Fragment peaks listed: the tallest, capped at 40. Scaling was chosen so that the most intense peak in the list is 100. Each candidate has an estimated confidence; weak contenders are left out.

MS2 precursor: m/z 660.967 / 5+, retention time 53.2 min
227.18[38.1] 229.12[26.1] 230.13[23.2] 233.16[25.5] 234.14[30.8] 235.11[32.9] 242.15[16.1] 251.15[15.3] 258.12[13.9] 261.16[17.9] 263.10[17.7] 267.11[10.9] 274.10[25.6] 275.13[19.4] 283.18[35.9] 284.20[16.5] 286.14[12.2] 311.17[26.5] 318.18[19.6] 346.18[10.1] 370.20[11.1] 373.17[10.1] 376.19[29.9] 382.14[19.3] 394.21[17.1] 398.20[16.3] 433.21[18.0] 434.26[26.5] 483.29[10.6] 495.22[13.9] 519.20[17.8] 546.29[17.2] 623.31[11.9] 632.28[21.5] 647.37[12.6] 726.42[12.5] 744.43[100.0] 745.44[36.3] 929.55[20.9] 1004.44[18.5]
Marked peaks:
  234.14 y2
  434.26 y4
  647.37 y7
  744.43 y8
  929.55 y10
  227.18 b2
  726.42 y8-H2O
  242.15 internal GIA
  274.10 internal SDA
  283.18 internal GKP
  284.20 internal LGI
  286.14 internal DAV
  311.17 internal PGGV
  318.18 internal FLG
  373.17 internal SDAV
  376.19 internal LDF
  382.14 internal HED
  398.20 internal PGGVS
  433.21 internal DFLG
  495.22 internal HEDL
  519.20 internal HHED
Best hit: LILDFLGIAWSDAVLHHEDLIGKPGGVSLSK - 60%

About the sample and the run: Organism(s): Homo sapiens. Sample conditions: material: urinary exosomes. Cleaved with trypsin. The spectra were recorded with HCD fragmentation.